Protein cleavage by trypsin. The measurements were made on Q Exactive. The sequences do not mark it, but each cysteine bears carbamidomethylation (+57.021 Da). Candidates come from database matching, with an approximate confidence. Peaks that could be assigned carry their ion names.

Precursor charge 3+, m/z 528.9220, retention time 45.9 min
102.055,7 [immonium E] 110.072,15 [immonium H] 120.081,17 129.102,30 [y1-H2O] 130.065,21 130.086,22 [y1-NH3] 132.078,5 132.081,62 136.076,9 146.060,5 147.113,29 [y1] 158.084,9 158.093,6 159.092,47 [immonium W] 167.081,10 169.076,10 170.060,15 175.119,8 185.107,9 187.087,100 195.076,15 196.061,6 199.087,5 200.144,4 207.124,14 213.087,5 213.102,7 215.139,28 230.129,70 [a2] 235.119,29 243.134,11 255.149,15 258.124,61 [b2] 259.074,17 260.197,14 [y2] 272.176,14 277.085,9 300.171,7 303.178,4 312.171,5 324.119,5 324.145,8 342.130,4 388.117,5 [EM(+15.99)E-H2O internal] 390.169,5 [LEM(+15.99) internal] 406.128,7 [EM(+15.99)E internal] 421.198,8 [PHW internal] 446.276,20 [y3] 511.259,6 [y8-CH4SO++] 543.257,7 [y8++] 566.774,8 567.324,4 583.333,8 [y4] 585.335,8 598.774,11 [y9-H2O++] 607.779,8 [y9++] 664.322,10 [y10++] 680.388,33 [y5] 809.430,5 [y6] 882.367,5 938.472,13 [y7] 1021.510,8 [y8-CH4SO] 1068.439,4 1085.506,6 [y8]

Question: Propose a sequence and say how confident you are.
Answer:
1) AWLEM(+15.99)EEPHWLK (prob. 98%)

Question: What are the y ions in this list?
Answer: y1, y2, y3, y4, y5, y6, y7, y8, y9 and y10.

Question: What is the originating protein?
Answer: Iron-sulfur cluster assembly protein SufB (sufB, P77522), residues 66 to 77.

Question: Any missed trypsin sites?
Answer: None were missed.